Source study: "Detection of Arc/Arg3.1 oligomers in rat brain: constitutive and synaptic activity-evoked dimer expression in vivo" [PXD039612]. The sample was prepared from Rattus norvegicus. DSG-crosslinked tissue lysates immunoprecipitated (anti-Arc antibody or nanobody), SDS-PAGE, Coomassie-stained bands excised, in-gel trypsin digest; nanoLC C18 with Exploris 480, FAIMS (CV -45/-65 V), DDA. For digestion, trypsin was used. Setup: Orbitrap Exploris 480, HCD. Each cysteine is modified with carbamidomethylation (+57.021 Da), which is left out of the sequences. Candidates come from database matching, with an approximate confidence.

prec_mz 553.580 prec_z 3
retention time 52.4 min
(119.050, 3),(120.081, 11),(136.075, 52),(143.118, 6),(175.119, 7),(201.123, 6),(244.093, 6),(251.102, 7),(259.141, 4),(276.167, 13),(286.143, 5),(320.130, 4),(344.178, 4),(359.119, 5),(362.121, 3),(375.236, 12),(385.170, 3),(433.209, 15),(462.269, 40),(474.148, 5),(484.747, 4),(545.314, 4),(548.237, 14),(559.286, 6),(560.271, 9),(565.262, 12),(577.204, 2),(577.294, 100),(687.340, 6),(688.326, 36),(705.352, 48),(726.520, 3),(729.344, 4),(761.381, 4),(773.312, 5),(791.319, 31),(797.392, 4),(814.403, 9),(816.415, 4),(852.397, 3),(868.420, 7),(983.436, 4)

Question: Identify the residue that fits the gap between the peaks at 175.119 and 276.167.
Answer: Taking the difference yields 101.048, in agreement with threonine (T), residue mass 101.048.

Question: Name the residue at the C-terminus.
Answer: Arginine (R)

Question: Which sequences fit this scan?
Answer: FGIDDQDYQN[+0.9840]SVTR (99%)

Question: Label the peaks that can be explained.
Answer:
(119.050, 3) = ?,(120.081, 11) = immonium F,(136.075, 52) = immonium Y,(143.118, 6) = ?,(175.119, 7) = y1,(201.123, 6) = internal-VT,(244.093, 6) = internal-DQ,(251.102, 7) = ?,(259.141, 4) = y2-NH3,(276.167, 13) = y2,(286.143, 5) = ?,(320.130, 4) = ?,(344.178, 4) = y6-H2O^2,(359.119, 5) = internal-DDQ,(362.121, 3) = ?,(375.236, 12) = y3,(385.170, 3) = ?,(433.209, 15) = b4,(462.269, 40) = y4,(474.148, 5) = internal-DDQD,(484.747, 4) = ?,(545.314, 4) = ?,(548.237, 14) = b5,(559.286, 6) = y5-H2O,(560.271, 9) = y5-NH3,(565.262, 12) = ?,(577.204, 2) = ?,(577.294, 100) = y5,(687.340, 6) = y6-H2O,(688.326, 36) = y6-NH3,(705.352, 48) = y6,(726.520, 3) = ?,(729.344, 4) = ?,(761.381, 4) = ?,(773.312, 5) = b7-H2O,(791.319, 31) = b7,(797.392, 4) = ?,(814.403, 9) = ?,(816.415, 4) = ?,(852.397, 3) = ?,(868.420, 7) = y7,(983.436, 4) = y8